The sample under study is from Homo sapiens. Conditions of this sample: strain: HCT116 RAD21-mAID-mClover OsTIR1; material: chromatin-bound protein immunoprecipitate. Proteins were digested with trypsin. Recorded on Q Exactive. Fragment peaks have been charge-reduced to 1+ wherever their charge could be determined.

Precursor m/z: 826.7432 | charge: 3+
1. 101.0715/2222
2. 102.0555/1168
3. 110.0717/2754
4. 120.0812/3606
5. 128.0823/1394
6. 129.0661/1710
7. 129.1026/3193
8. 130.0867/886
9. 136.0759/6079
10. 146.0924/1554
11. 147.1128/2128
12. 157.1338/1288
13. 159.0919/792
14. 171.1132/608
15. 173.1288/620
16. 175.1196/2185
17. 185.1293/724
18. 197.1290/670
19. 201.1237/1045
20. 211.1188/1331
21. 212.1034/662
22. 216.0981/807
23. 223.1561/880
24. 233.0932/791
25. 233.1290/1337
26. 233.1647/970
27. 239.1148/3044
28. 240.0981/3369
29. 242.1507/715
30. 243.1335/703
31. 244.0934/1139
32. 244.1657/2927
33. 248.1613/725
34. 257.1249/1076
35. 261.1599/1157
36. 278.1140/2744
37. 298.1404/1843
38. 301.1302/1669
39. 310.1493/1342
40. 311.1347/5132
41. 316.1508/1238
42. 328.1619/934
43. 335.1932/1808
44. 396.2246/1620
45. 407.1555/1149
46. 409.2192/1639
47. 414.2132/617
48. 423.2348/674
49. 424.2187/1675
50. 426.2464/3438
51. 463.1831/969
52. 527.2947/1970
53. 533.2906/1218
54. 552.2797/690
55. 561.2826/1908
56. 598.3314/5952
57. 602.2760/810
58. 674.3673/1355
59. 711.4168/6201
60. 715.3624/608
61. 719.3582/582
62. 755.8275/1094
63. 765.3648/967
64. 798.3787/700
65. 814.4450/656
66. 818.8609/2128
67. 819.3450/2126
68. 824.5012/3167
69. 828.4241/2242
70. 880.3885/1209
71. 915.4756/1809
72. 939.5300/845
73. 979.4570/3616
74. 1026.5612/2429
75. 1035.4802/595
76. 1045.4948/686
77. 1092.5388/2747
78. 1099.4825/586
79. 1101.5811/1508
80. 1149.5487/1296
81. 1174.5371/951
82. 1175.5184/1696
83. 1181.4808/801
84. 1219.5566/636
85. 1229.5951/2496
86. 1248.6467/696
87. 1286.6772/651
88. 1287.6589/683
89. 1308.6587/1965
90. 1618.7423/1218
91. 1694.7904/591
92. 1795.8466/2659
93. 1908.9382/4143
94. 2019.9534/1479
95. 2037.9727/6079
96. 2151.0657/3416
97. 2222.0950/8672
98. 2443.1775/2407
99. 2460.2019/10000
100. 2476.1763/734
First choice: QQAIELTQEEPYSDIIATPGPR + a sodium ion in place of a proton (+21.982 Da) (site open) 0.90
Protein: Double-strand-break repair protein rad21 homolog (RAD21, O60216)
Position in protein: 606-627
Organism: Homo sapiens
Observed mass: 2477.208 Da
Annotated peaks:
2222.0950 y20
711.4168 y7
136.0759 immonium Y
2037.9727 y18
598.3314 y6
311.1347 b3-NH3
1908.9382 y17
426.2464 y4
2151.0657 y19
240.0981 b2-NH3
824.5012 y8
239.1148 b2-H2O
1795.8466 y16
1026.5612 y10
101.0715 a1
175.1196 y1
527.2947 y5
298.1404 internal SDI-H2O
1175.5184 b10-NH3
424.2187 b4-NH3
409.2192 y4-NH3
2019.9534 y18-H2O
310.1493 b3-H2O
157.1338 internal AI-CO
316.1508 internal SDI
102.0555 immonium E
257.1249 b2
463.1831 internal PYSD
1174.5371 b10-H2O
328.1619 b3
939.5300 y9
185.1293 internal AI
243.1335 internal IE
552.2797 b5-H2O
423.2348 b4-H2O
1286.6772 y12
1694.7904 y15
719.3582 y13 2+